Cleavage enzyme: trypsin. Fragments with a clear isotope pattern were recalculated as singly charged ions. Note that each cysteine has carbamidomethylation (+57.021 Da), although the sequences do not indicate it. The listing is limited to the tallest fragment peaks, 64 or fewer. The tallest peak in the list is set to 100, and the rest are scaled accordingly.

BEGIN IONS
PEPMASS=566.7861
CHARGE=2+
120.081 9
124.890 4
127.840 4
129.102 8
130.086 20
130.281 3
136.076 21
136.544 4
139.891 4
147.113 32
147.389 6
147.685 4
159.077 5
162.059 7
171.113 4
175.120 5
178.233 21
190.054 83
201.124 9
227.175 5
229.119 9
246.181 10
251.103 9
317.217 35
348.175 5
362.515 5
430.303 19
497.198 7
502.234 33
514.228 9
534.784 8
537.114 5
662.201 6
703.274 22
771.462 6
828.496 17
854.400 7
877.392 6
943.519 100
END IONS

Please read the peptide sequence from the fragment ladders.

For the precursor at m/z 566.7861 in charge state 2+, the neutral mass is 1131.558 Da.

The y ions, taken from the C-terminus, build up from water plus a proton (19.018):
y1 147.113: +128.095 = K
y2 246.181: +99.068 = V
y3 317.217: +71.036 = A
y4 430.303: +113.086 = L/I
y(n) 828.496: +398.193 = residues left unassigned
y(n) 943.519: +115.023 = D
Beyond the last y ion, up to the whole peptide (MH+): 189.05 = M(+15.99) with the terminal +42.01

b series, N-terminal residue first, counted from a proton (1.007):
b1 190.054: +189.047 = M(+15.99) with the terminal +42.01
b(n) 703.274: +513.220 = residues left unassigned

Putting the steps together: [+42.0106]-M[+15.9949]D[398.193]LAVK. This is not a full sequence. L stands for leucine or isoleucine, which have the same mass.

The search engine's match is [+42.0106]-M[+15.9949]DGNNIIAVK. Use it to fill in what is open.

GNNI weighs 398.191, for the gap of 398.193.
The whole peptide comes to 1131.559 Da, against 1131.558 measured.

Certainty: near certain, 99%
Matched peaks:
- 147.113: y1
- 246.181: y2
- 317.217: y3
- 430.303: y4
- 828.496: y8
- 943.519: y9
- 190.054: b1
- 703.274: b6
- 129.102: y1-H2O
- 130.086: y1-NH3
- 162.059: a1
- 171.113: int. AV
- 227.175: int. II